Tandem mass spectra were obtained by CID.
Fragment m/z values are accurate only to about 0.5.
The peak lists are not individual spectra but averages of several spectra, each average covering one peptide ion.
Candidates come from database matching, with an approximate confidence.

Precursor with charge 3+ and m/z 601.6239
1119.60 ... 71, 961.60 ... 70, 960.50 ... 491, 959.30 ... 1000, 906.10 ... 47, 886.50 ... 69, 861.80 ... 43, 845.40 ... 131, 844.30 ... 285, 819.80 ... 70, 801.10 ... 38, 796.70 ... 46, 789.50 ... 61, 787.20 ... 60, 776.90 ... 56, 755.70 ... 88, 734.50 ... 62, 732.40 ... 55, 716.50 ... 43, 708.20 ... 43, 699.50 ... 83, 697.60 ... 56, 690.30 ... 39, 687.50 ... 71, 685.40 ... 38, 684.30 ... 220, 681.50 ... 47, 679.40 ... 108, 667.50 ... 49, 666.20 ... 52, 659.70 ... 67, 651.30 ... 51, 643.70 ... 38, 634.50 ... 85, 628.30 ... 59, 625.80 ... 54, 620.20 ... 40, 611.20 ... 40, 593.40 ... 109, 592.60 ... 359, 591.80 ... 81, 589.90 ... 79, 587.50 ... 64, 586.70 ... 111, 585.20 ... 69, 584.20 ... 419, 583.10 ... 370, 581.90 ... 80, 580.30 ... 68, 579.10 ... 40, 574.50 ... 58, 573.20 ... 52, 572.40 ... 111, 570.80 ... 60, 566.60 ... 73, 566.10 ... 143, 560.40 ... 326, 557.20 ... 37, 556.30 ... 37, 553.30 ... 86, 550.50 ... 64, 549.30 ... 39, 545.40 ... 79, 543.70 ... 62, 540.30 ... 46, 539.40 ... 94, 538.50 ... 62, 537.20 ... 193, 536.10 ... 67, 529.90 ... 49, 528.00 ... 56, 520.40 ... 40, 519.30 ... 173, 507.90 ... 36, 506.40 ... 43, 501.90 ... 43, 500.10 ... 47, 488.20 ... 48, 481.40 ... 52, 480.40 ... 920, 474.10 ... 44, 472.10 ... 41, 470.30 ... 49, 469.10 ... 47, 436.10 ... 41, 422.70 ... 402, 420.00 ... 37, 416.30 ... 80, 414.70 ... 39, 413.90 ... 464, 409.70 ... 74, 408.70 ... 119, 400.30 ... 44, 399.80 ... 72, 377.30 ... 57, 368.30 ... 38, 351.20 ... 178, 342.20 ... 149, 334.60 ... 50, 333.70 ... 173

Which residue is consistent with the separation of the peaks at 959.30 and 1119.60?
Subtraction gives 160.30, which matches the residue mass of cysteine (C) with carbamidomethylation (160.03).

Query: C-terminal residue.
K (lysine).

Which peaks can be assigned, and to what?
413.90 = b7-H2O++; 422.70 = b7++; 436.10 = b4; 480.40 = y7++; 519.30 = b5-H2O or y4-NH3; 537.20 = b5; 560.40 = y8++; 634.50 = b10++; 684.30 = b6 or y10++; 699.50 = y5 or b11-NH3++; 844.30 = b7; 845.40 = b7 isotope; 959.30 = y7; 1119.60 = y8

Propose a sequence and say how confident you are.
HNALTFC(cam)PYYFIEK
Conf.: confident

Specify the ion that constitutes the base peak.
Peak m/z 959.30 -> y7: the last 7 residues (PYYFIEK), charge 1+.

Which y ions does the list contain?
y7 and y8.

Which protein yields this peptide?
Uncharacterized protein C26H8.11c (SPBC26H8.11c, O74793), residues 42 to 55.